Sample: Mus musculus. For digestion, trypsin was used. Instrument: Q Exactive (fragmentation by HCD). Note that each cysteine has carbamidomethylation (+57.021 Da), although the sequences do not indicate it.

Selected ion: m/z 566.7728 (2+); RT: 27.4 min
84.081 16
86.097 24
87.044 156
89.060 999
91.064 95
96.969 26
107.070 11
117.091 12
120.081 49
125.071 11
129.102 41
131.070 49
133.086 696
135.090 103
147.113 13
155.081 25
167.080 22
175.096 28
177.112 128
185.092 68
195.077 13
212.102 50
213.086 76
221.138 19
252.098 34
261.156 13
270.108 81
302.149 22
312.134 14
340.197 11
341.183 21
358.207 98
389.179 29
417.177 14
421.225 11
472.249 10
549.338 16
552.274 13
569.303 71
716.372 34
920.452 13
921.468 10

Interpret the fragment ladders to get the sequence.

Precursor m/z 566.7728 at 2+ works out to 1131.531 Da neutral mass.

y fragments, read from the C-terminus, starting with one water and one proton (19.018):
y1 147.113: +128.095 = K
y2 261.156: +114.043 = N
y3 358.207: +97.051 = P
y4 472.249: +114.042 = N
y5 569.303: +97.054 = P
y6 716.372: +147.069 = F
y8 920.452: +204.080 = a gap that may be F + G (this step gives no order)
From the last y ion up to MH+: 212.09 = a gap that may be D + P (this step gives no order)

b series, read from the N-terminus, beginning at a proton (1.007):
b2 213.086: +212.079 = a gap that may be D + P (this step gives no order)
b3 270.108: +57.022 = G
b4 417.177: +147.069 = F

That gives <212.079>GFFPNPNK; these steps do not settle the rest.

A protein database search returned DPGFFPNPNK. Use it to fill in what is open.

Gap 212.079 -> DP (212.080)
The whole peptide comes to 1131.535 Da, against 1131.531 measured.

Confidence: 0.99
Peak assignments:
84.081 imm. K-NH3
120.081 imm. F
129.102 y1-H2O
147.113 y1
185.092 a2
195.077 b2-H2O
213.086 b2
252.098 b3-H2O
261.156 y2
270.108 b3
340.197 y3-H2O
341.183 y3-NH3
358.207 y3
389.179 a4
417.177 b4
472.249 y4
552.274 y5-NH3
569.303 y5
716.372 y6
920.452 y8